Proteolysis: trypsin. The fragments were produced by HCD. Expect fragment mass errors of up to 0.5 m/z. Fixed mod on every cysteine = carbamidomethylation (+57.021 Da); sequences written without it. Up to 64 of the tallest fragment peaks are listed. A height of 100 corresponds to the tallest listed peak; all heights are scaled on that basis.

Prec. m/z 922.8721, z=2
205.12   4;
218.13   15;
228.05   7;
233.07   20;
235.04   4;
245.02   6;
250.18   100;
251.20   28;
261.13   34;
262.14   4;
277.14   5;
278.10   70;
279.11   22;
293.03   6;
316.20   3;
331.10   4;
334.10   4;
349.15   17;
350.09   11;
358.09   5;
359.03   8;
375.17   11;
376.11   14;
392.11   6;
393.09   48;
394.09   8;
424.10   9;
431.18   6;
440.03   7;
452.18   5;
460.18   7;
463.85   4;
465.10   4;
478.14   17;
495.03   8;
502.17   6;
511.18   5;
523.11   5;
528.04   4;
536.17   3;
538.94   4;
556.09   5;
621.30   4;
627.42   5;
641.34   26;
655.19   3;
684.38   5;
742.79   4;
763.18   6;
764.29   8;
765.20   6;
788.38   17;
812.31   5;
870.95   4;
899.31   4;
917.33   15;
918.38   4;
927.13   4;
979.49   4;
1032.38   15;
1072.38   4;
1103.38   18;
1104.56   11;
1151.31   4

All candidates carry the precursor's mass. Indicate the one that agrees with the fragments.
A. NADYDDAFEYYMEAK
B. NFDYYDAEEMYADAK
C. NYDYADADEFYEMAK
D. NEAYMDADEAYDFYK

C fits best.

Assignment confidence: 99%
Assignments:
218.13,y2
349.15,y3
478.14,y4
641.34,y5
788.38,y6
917.33,y7
1032.38,y8
1103.38,y9
278.10,b2
393.09,b3
556.09,b4
331.10,y3-H2O
460.18,y4-H2O
899.31,y7-H2O
261.13,b2-NH3
375.17,b3-H2O
376.11,b3-NH3
250.18,a2
394.09,b3 isotope
918.38,y7 isotope
1104.56,y9 isotope